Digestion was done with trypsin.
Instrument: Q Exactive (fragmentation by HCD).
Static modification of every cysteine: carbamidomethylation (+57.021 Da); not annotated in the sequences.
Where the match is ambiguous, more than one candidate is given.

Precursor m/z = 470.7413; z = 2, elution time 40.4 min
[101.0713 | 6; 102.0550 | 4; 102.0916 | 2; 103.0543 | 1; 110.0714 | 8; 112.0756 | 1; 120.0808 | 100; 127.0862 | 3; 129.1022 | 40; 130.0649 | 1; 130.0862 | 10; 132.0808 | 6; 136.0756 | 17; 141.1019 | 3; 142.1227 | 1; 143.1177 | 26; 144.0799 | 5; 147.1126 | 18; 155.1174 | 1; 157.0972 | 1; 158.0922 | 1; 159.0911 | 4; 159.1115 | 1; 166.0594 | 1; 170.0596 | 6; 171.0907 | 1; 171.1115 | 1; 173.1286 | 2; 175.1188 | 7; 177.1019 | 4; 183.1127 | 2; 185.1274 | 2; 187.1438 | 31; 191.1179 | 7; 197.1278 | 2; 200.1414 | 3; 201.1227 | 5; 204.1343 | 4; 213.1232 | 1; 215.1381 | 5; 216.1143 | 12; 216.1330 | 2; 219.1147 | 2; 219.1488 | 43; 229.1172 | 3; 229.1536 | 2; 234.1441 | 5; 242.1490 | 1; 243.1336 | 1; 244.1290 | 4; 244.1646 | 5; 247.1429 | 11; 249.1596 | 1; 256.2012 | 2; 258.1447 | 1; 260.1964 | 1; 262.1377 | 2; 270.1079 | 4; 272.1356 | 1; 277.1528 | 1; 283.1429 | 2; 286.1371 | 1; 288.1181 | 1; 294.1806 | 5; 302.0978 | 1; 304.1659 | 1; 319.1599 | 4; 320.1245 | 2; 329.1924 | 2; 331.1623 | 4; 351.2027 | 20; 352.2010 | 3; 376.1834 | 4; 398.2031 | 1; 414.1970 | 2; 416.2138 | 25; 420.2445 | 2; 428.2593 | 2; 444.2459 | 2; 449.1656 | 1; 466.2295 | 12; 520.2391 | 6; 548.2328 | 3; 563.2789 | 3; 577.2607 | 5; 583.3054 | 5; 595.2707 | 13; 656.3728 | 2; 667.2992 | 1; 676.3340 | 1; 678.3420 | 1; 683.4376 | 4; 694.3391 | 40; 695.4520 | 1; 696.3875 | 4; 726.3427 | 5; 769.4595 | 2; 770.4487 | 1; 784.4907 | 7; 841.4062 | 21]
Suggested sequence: VFVEDGFK (prob. 99%)
Modified residues: none
Calculated mass: 939.4702 Da
Intensity explained: 53%
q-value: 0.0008
Residues whose order the peaks leave open: none
Labelled peaks:
120.0808: Imm-F
219.1488: a2
694.3391: y6
129.1022: y1-H2O
841.4062: y7
351.2027: y3
147.1126: y1
595.2707: y5
466.2295: y4
247.1429: b2
130.0862: y1-NH3
294.1806: y2
201.1227: int VE-CO
577.2607: y5-H2O
376.1834: int FVE
102.0550: Imm-E
229.1172: int VE
320.1245: int DGF
676.3340: y6-H2O
302.0978: int EDG
449.1656: int EDGF
277.1528: y2-NH3